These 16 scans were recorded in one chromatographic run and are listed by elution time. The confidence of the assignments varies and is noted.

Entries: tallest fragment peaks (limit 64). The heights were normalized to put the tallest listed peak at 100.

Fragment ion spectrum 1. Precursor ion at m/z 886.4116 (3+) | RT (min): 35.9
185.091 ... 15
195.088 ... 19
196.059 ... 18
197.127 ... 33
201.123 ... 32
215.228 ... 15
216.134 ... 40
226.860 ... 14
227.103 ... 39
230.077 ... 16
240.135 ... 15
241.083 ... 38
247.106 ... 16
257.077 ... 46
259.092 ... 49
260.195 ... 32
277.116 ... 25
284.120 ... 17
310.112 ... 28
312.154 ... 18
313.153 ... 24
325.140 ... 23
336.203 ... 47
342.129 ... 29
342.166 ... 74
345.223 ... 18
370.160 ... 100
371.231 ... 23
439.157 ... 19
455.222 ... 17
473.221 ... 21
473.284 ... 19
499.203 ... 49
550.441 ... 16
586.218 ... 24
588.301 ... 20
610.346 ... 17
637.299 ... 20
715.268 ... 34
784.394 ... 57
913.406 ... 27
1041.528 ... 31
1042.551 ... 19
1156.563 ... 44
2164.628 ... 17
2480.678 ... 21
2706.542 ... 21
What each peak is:
310.112 → internal HGD
312.154 → internal DPV
336.203 → b3
345.223 → y3
439.157 → internal HGDE
473.284 → y4
610.346 → y5
637.299 → b6
784.394 → y7
913.406 → b8
1041.528 → y10
1156.563 → y11
Best candidate: VVHGDEFEYNDPVDGSISSHQGIR
Probability: 90%
Backbone bonds with an ion: 9 of 23
Measured neutral mass: 2656.213 Da

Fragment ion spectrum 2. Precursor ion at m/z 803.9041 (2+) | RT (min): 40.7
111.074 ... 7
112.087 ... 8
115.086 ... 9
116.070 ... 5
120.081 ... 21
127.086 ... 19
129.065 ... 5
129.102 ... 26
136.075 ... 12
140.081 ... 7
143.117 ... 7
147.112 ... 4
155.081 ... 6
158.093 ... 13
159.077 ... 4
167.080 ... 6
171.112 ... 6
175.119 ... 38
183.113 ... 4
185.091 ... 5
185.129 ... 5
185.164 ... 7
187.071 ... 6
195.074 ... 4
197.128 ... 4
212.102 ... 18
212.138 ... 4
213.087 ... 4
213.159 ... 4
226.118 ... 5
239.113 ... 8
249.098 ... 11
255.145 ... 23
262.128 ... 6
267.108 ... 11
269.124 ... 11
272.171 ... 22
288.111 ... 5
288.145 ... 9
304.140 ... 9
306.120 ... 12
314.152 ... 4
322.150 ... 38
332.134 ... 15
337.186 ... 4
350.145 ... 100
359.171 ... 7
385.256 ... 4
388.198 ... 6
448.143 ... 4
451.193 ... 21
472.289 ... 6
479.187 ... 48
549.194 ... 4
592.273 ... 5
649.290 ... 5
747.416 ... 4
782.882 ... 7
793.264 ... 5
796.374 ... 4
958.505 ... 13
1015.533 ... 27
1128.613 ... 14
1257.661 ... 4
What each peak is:
112.087 → immonium R-17
120.081 → immonium F
127.086 → internal GP-28
143.117 → internal LG-28
155.081 → internal GP
158.093 → y1-17
171.112 → internal LG
175.119 → y1
185.091 → a2
195.074 → b2-18
212.102 → internal PN
213.087 → b2
239.113 → internal HE-28
249.098 → internal HE-18
255.145 → y2-17
267.108 → internal HE
269.124 → internal GPN
272.171 → y2
322.150 → a3
332.134 → b3-18
350.145 → b3
359.171 → internal PNF
385.256 → y3
451.193 → a4
472.289 → y4
479.187 → b4
592.273 → b5
649.290 → b6
747.416 → y6
958.505 → y8
1015.533 → y9
1128.613 → y10
1257.661 → y11
Best candidate: ET(-h2o)HELGPNFQSLPR
Probability: 65%
Could also be: E(-h2o)THELGPNFQSLPR, probability 25%
Positional isomers that this scan does not fully resolve.
Measured neutral mass: 1605.794 Da

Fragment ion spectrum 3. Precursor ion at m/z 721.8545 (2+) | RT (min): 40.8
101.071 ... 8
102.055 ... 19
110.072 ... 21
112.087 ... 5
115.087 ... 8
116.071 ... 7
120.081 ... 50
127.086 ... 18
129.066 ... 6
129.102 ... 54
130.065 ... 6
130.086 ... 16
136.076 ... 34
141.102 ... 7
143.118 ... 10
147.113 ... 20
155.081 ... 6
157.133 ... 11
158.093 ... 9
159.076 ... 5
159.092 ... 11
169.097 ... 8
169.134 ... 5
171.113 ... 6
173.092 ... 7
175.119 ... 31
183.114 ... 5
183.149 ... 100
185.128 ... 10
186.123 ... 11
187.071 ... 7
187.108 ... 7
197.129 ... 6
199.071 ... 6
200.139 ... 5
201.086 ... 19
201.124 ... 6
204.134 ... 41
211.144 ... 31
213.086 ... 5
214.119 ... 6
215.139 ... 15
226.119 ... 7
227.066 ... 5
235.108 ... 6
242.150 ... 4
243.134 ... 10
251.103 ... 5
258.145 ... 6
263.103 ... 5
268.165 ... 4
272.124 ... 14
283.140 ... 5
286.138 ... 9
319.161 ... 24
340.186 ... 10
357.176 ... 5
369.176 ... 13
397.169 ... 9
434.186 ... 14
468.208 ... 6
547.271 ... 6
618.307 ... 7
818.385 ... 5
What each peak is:
102.055 → immonium E
129.102 → y1-18
130.086 → y1-17
147.113 → y1
183.149 → a2
186.123 → y2-18
187.108 → y2-17
204.134 → y2
211.144 → b2
242.150 → internal GLA
272.124 → internal AEA
286.138 → internal DGL
319.161 → y3
340.186 → b3
357.176 → internal DGLA
434.186 → y4
547.271 → y5
618.307 → y6
818.385 → y8
Best candidate: PLEDGLAEAIDDGK
Probability: 99%
Backbone bonds with an ion: 9 of 13
Measured neutral mass: 1441.694 Da

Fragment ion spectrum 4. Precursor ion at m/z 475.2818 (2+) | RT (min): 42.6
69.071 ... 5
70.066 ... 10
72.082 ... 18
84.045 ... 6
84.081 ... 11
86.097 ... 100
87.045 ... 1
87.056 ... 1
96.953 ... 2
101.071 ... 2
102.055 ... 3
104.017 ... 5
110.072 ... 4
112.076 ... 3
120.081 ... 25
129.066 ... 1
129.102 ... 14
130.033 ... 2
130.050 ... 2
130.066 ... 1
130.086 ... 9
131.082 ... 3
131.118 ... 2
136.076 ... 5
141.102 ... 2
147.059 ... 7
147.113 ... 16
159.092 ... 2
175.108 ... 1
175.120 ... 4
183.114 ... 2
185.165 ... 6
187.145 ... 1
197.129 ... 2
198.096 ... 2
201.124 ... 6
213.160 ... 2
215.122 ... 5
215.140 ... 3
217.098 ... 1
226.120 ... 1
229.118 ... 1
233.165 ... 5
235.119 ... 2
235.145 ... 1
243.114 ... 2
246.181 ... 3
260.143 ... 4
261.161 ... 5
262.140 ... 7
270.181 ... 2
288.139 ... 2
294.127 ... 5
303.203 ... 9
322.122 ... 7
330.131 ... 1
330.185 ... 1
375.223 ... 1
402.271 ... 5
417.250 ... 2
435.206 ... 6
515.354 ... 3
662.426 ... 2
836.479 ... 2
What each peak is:
72.082 → immonium V
84.081 → immonium K-17
86.097 → immonium L/I
120.081 → immonium F
129.102 → y1-18
130.086 → y1-17
147.113 → y1
185.165 → internal LV-28
213.160 → internal LV
233.165 → internal FL-28
246.181 → y2
260.143 → a2
261.161 → internal FL
270.181 → internal LVG
288.139 → b2
294.127 → internal C(pam)F-28
303.203 → y3
322.122 → internal C(pam)F
402.271 → y4
417.250 → internal FLVG
435.206 → b3
515.354 → y5
662.426 → y6
Best candidate: IC(pam)FLVGVK
Probability: 75%
Measured neutral mass: 948.549 Da

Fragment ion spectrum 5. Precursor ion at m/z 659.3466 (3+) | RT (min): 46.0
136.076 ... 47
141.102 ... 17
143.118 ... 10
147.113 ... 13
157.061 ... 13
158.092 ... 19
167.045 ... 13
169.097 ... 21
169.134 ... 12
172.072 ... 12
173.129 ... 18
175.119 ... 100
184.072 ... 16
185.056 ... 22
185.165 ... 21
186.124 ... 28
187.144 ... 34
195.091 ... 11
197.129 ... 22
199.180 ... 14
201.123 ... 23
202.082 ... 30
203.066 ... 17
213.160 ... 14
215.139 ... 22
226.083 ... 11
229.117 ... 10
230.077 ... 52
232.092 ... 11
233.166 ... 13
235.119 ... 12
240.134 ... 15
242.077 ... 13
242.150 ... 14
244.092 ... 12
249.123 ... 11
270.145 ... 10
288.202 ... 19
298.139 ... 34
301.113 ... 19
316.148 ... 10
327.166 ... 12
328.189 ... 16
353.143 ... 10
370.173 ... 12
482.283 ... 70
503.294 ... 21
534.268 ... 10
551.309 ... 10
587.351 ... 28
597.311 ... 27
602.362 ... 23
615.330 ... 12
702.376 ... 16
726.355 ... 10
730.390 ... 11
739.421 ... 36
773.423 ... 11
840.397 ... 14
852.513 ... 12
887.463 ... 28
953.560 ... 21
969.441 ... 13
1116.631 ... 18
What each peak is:
136.076 → immonium Y
158.092 → y1-17
175.119 → y1
202.082 → a2
230.077 → b2
232.092 → internal SGS
288.202 → y2
301.113 → b3
503.294 → y4
602.362 → y5
739.421 → y6
852.513 → y7
953.560 → y8
Best candidate: NDATLSGSLYTLHVSQIR at M+1
Probability: 99%
Backbone bonds with an ion: 9 of 17
Measured neutral mass: 1975.018 Da (M+1 peak)

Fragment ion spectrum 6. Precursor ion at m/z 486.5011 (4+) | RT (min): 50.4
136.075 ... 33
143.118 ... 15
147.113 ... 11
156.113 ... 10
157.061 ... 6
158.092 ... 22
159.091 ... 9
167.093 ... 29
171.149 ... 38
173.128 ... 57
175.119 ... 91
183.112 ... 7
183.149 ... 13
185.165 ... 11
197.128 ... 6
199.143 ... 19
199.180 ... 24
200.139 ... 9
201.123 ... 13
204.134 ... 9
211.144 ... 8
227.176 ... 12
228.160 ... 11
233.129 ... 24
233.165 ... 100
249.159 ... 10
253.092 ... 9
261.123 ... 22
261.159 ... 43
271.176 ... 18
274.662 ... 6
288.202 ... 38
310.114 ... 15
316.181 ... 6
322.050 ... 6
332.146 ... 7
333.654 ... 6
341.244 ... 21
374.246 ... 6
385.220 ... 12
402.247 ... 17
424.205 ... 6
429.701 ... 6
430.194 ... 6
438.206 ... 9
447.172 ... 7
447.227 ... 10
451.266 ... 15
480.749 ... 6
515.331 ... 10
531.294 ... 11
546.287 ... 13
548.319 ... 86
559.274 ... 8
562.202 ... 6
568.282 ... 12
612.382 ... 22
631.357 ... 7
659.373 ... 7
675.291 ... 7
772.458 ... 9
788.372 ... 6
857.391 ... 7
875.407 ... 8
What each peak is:
136.075 → immonium Y
158.092 → y1-17
173.128 → internal SI-28
175.119 → y1
183.112 → internal SI-18
199.180 → internal LL-28
201.123 → internal SI
227.176 → internal LL
233.129 → internal PY-28
233.165 → a2
253.092 → internal DH
261.123 → internal PY
261.159 → b2
271.176 → y2-17
274.662 → y4(2+)
288.202 → y2
310.114 → internal H(cam)D
332.146 → internal HH(cam)
374.246 → b3
447.172 → internal DHH(cam)
451.266 → y3
531.294 → y4-17
548.319 → y4
559.274 → b9-18(2+)
562.202 → internal DHH(cam)D
568.282 → b9(2+)
631.357 → y5-64
Best candidate: LFLLDHH(cam)DSIM(ox)PYLR
Probability: 25%
Could also be: LFLLDH(cam)HDSIM(ox)PYLR, probability 25%; LFLLD(cam)HHDSIM(ox)PYLR, probability 15%; LFLLDHHD(cam)SIM(ox)PYLR, probability 10%
Positional isomers that this scan does not fully resolve.
Measured neutral mass: 1941.975 Da

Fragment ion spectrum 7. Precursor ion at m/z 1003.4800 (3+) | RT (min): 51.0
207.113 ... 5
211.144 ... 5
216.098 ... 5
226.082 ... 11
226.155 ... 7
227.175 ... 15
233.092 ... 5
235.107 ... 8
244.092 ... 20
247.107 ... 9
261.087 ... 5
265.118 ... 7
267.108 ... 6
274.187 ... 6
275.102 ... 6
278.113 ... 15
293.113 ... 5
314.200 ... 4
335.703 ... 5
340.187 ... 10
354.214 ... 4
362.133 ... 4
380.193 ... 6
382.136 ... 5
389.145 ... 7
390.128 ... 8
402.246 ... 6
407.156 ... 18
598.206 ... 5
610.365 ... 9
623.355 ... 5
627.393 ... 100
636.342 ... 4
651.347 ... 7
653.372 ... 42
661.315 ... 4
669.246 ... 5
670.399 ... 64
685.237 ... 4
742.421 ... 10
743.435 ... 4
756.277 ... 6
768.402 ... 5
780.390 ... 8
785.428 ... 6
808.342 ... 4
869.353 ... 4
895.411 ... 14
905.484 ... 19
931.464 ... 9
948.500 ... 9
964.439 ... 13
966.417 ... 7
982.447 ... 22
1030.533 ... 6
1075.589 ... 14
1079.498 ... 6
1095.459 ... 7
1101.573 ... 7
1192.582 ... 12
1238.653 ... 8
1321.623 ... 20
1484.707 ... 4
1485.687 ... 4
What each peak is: none made
Best candidate: no confident match
Measured neutral mass: 3007.418 Da

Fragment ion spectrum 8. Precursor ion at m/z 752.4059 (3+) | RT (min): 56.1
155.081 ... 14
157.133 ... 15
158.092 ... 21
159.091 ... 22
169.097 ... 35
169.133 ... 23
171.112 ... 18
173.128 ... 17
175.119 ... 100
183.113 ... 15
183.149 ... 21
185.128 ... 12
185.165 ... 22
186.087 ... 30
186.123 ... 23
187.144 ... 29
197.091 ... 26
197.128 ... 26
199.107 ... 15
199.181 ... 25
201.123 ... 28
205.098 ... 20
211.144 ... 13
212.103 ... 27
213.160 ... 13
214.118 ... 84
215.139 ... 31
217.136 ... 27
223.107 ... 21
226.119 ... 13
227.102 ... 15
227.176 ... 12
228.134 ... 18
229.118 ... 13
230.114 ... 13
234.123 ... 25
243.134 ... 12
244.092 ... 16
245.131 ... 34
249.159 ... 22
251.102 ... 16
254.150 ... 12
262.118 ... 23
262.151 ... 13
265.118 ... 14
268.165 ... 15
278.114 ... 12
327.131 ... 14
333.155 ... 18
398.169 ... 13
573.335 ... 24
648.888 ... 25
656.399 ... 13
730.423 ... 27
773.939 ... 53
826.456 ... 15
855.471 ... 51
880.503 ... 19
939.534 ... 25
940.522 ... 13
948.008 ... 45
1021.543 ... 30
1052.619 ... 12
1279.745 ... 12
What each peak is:
158.092 → y1-17
175.119 → y1
186.123 → a2
197.091 → b2-17
214.118 → b2
228.134 → internal GGL
262.151 → y2
278.114 → internal YGG
333.155 → internal FGQ
573.335 → y5
648.888 → y12(2+)
730.423 → y13(2+)
773.939 → y14(2+)
826.456 → y7-17
855.471 → y15(2+)
939.534 → y8-17
948.008 → y17(2+)
1021.543 → y18(2+)
1052.619 → y9-17
1279.745 → y12-17
Best candidate: VNFGQYSYGGLILNRPTLSR
Probability: 90%
Backbone bonds with an ion: 9 of 19
Measured neutral mass: 2254.196 Da

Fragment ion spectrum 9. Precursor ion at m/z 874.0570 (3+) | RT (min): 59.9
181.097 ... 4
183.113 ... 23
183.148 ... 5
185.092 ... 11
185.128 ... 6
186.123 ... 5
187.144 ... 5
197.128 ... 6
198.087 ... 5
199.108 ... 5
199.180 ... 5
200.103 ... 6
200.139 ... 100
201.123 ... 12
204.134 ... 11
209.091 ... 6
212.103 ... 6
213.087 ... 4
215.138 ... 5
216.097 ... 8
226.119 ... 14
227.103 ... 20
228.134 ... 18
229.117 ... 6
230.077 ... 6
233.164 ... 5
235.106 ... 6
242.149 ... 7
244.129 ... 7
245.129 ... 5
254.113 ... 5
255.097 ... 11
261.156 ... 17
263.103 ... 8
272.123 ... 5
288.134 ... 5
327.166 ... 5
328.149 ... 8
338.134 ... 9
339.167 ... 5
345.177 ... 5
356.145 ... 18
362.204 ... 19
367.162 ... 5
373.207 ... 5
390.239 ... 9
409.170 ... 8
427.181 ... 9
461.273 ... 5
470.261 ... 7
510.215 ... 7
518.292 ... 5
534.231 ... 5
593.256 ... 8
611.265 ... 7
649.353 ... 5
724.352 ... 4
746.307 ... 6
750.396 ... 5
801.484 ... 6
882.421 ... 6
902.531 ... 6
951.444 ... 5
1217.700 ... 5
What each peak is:
200.139 → a2
228.134 → b2
244.129 → y2-17
261.156 → y2
345.177 → y3-17
362.204 → y3
461.273 → y4
534.231 → internal DFRD
649.353 → y6
746.307 → internal PDFRDD
750.396 → y7
951.444 → y16(2+)
Best candidate: NIFDNDPDFRDDYGWTSTVTNK
Probability: 90%
Backbone bonds with an ion: 7 of 21
Measured neutral mass: 2619.149 Da

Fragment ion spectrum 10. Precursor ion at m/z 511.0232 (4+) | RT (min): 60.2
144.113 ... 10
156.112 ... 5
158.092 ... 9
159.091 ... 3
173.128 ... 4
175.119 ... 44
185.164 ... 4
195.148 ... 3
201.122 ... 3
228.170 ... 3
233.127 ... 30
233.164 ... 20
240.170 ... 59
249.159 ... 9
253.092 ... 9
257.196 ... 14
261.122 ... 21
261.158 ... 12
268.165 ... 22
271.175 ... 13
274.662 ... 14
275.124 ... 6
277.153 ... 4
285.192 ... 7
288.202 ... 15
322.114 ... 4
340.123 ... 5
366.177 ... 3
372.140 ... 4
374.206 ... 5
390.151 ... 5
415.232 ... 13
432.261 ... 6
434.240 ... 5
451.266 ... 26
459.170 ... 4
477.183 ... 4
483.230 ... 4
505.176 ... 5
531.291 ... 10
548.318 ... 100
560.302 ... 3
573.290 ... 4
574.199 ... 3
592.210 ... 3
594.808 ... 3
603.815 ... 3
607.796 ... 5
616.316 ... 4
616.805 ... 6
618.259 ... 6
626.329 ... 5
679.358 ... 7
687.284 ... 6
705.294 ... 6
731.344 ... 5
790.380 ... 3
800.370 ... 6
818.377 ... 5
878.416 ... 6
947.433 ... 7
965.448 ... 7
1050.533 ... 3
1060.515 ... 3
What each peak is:
144.113 → a1
158.092 → y1-17
173.128 → internal SI-28
175.119 → y1
201.122 → internal SI
233.127 → internal PY-28
233.164 → internal LF-28
249.159 → internal YL-28
253.092 → internal DH
257.196 → a2
261.122 → internal PY
261.158 → internal LF
268.165 → b2-17
271.175 → y2-17
274.662 → y4(2+)
275.124 → internal HH
277.153 → internal YL
285.192 → b2
288.202 → y2
322.114 → internal HDS-18
340.123 → internal HDS
366.177 → internal LDH
374.206 → internal PYL
390.151 → internal DHH
415.232 → b3-17
432.261 → b3
434.240 → y3-17
451.266 → y3
477.183 → internal HHDS
505.176 → internal DHHD
531.291 → y4-17
548.318 → y4
573.290 → b9-17(2+)
616.316 → b10-18(2+)
616.805 → b10-17(2+)
679.358 → y5
Best candidate: (carb)-KLFLLDHHDSIMPYLR
Probability: 35%
Measured neutral mass: 2040.064 Da

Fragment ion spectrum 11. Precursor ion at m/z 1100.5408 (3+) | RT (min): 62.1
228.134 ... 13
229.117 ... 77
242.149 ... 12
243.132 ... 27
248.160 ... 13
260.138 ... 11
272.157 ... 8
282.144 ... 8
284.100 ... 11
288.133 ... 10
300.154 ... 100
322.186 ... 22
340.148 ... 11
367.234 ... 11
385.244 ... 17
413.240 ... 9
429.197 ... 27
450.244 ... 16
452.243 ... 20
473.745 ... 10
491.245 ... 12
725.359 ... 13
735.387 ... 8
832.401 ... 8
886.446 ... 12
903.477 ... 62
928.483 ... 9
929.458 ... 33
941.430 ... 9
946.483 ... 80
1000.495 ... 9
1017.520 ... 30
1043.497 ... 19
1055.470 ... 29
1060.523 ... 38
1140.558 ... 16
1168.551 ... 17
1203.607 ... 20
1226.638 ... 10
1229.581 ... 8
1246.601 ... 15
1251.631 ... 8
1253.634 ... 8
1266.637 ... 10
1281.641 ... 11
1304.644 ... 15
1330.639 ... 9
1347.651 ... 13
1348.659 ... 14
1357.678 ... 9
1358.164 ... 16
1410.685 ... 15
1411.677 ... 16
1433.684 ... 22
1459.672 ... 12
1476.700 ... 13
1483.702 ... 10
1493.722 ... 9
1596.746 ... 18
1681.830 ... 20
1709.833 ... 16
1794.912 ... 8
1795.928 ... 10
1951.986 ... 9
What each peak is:
228.134 → internal GGL
229.117 → b2
272.157 → a3
282.144 → b3-18
300.154 → b3
322.186 → y2
385.244 → a4
413.240 → b4
429.197 → internal DALE
450.244 → y3
725.359 → internal PDNRIE
1266.637 → b11
1330.639 → y10-18
1347.651 → b24(2+)
1348.659 → y10
1459.672 → y11-18
1596.746 → b15
1681.830 → a16
1709.833 → b16
1951.986 → b18
Best candidate: LDALEPDNRIESEGGLIETW(ox)NPNNRQFR
Probability: 35%
Measured neutral mass: 3298.601 Da

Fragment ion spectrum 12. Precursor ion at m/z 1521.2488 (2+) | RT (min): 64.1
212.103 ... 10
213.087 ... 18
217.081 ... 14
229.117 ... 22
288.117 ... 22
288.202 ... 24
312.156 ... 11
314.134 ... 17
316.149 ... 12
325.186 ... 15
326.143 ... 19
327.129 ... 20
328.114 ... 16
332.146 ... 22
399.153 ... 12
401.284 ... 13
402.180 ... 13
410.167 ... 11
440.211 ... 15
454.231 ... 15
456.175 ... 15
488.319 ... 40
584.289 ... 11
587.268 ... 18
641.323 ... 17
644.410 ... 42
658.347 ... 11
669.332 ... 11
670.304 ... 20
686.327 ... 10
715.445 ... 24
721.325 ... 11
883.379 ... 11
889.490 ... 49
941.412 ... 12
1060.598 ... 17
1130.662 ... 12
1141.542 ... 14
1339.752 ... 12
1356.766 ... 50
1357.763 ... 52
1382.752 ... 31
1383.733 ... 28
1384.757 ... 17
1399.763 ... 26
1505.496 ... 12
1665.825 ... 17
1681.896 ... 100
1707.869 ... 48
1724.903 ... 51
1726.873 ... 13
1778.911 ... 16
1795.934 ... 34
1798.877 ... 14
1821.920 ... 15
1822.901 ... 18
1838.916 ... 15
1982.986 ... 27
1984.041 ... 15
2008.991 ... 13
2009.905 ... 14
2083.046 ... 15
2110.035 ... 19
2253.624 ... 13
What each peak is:
229.117 → b2
288.117 → internal SEA
288.202 → y2
314.134 → internal TET-18
316.149 → b3
326.143 → internal NPN
332.146 → internal TET
401.284 → y3
454.231 → internal NPEL
488.319 → y4
644.410 → y6
686.327 → b7
715.445 → y7
1060.598 → y9
1382.752 → y12-17
1399.763 → y12
1707.869 → y15-17
1724.903 → y15
1821.920 → y16-17
Best candidate: VESEAGLTETWNPNNPELK(cam)C(cam)AGVSLIR
Probability: 40%
Measured neutral mass: 3040.483 Da

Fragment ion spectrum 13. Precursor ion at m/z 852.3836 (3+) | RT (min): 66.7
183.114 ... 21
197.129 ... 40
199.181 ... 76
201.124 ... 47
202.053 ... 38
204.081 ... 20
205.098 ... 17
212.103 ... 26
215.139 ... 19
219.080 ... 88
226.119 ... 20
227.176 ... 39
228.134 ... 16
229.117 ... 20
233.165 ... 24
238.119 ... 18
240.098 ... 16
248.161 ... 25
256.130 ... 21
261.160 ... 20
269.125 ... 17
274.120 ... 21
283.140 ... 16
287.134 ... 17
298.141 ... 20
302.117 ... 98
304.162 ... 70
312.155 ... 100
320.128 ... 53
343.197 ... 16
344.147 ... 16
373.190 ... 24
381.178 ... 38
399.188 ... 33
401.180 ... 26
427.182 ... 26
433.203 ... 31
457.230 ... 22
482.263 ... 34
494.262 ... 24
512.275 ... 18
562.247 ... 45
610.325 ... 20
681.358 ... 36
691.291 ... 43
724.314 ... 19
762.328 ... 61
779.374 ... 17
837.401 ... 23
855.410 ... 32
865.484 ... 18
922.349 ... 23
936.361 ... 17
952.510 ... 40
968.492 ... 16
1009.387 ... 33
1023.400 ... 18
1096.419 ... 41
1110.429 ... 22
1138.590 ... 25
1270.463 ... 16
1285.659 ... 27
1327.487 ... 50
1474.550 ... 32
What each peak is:
199.181 → a2
227.176 → b2
287.134 → y2-17
304.162 → y2
312.155 → internal DPV
344.147 → internal LDD
399.188 → internal PVDS
427.182 → internal DDPV
433.203 → y3
457.230 → b4
512.275 → internal PVDSI
562.247 → y4
691.291 → y5
762.328 → y6
837.401 → b8-18
855.410 → b8
922.349 → y7
968.492 → b9
1009.387 → y8
1096.419 → y9
1270.463 → y10
1285.659 → b12
1327.487 → y11
1474.550 → y12
Best candidate: LLDDPVDSIIFGC(pam)SSC(cam)AEEEER
Probability: 90%
Backbone bonds with an ion: 15 of 21
Measured neutral mass: 2554.129 Da

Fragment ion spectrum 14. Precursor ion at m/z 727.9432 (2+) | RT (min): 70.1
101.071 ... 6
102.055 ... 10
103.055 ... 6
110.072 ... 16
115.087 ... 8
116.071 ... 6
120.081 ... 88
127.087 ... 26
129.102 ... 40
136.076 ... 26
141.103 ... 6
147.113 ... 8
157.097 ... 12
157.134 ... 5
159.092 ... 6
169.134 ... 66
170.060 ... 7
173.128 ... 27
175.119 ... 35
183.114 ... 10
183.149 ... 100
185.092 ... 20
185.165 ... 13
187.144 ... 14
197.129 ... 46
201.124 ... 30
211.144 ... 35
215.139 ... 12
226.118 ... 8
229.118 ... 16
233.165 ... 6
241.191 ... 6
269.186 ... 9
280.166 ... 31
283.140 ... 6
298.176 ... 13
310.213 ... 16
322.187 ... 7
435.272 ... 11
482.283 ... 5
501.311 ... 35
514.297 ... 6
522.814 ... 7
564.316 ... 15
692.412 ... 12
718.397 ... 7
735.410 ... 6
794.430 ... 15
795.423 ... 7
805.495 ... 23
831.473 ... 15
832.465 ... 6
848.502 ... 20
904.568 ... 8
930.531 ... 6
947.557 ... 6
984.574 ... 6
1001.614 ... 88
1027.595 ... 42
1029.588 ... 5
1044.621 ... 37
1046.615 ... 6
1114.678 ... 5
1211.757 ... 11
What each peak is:
102.055 → immonium E
120.081 → immonium F
173.128 → a2
175.119 → y1
183.114 → b2-18
201.124 → b2
280.166 → b3-18
298.176 → b3
310.213 → internal LPV
322.187 → y2
435.272 → y3
514.297 → y8-17(2+)
522.814 → y8(2+)
564.316 → y4
718.397 → y5-17
735.410 → y5
831.473 → y6-17
848.502 → y6
930.531 → y7-17
947.557 → y7
1027.595 → y8-17
1044.621 → y8
Best candidate: ISPLPVLK(carb)EIFR
Probability: 45%
Could also be: ISPLPVIK(carb)EIFR, probability 45%
The sequence fits with Ile and with Leu.
Measured neutral mass: 1453.872 Da

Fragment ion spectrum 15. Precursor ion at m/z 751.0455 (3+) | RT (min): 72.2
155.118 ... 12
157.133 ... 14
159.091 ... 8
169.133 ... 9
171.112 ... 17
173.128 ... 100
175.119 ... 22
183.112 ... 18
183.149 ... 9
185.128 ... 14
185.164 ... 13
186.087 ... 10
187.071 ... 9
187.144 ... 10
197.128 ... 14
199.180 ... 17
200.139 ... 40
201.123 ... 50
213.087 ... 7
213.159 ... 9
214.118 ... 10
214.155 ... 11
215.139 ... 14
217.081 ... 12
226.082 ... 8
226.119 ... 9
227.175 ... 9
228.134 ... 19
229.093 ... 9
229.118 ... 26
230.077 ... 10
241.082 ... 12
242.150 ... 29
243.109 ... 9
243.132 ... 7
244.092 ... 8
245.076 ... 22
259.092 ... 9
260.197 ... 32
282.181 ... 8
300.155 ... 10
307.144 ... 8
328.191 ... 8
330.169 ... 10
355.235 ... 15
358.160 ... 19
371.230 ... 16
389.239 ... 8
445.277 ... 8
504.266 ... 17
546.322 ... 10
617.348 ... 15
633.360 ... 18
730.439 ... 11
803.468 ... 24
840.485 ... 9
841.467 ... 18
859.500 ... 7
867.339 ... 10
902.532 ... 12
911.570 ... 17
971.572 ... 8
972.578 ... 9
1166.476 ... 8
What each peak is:
173.128 → a2
183.112 → b2-18
201.123 → b2
226.082 → internal EGG-18
230.077 → internal GGD
244.092 → internal EGG
260.197 → y2
330.169 → b3
355.235 → internal LIQ
358.160 → internal IDE
371.230 → y3-18
389.239 → y3
504.266 → y4
617.348 → y5
730.439 → y6
840.485 → y7-18
841.467 → y7-17
971.572 → y8
972.578 → y8 M+1
1166.476 → b11
Best candidate: SIEEGGDSYNNLIQLIDELK at M+1
Probability: 90%
Backbone bonds with an ion: 9 of 19
Measured neutral mass: 2250.115 Da (M+1 peak)

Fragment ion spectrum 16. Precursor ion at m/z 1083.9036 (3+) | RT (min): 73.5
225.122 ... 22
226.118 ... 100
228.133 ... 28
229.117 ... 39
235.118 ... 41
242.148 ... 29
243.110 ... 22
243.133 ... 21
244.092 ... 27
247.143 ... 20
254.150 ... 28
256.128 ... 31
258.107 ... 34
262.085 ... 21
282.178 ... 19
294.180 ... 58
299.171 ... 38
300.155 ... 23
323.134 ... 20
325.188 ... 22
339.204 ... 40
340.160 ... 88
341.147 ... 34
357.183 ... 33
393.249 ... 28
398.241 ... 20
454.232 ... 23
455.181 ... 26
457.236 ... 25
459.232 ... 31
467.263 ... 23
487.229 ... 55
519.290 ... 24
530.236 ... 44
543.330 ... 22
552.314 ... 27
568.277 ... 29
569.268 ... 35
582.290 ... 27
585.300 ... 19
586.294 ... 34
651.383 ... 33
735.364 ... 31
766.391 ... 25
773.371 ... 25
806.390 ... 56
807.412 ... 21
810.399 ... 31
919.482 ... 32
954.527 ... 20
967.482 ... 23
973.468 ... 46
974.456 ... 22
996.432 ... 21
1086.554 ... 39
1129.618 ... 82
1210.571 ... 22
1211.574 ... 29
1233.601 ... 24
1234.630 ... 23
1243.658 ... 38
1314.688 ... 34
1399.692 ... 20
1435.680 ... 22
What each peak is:
242.148 → internal GAL
299.171 → internal LAN
323.134 → b3-17
325.188 → internal NPL
340.160 → b3
341.147 → internal PQD
455.181 → b4
519.290 → y5
568.277 → b5
735.364 → y7
806.390 → y8
919.482 → y9
1129.618 → y11
1243.658 → y12
1314.688 → y13
Best candidate: NPQDLLLEAIHSAGFSGALANPLLASESAVSR at M+1
Probability: 90%
Backbone bonds with an ion: 10 of 31
Measured neutral mass: 3248.689 Da (M+1 peak)

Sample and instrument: The proteins had been digested by trypsin. Peptides were fragmented with HCD.